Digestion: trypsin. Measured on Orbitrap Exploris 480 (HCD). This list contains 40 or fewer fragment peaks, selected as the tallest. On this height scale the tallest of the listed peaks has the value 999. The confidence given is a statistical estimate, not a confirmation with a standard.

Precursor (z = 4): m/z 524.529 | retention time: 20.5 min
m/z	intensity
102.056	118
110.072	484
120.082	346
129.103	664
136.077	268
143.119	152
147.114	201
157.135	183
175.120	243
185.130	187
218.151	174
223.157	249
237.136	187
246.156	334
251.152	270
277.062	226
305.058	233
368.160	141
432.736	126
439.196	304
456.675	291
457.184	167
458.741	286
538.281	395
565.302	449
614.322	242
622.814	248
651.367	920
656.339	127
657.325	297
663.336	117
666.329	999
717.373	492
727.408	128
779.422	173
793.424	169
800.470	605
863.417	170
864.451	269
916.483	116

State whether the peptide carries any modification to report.
No.

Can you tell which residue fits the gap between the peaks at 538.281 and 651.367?
Subtraction gives 113.086, which matches the residue mass of leucine or isoleucine (L/I) (113.084).

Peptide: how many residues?
It contains 20 residues.

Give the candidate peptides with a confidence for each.
VHLMGLISDGGVHSHISHAK
P(correct): 99%

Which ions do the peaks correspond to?
ion	m/z
y1	147.114
y2	218.151
y7	779.422
y8	916.483
y8++	458.741
y11++	565.302
y12++	622.814
y13++	666.329
b2	237.136
b5	538.281
b6	651.367
y1-H2O	129.103
y13-H2O++	657.325
y17-H2O++	864.451
int. HL-CO	223.157
int. HL	251.152
imm H	110.072

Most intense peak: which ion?
At m/z 666.329 the ion is y13++, which denotes the last 13 residues (SDGGVHSHISHAK), charge 2+.

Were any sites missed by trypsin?
None were missed.

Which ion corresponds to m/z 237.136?
The peak at m/z 237.136 is the ion b2, which here means the first 2 residues (VH), charge 1+.

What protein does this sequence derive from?
2,3-bisphosphoglycerate-independent phosphoglycerate mutase (gpmI, A0A4P6HKY4, Solidesulfovibrio carbinolicus), residues 111 to 130.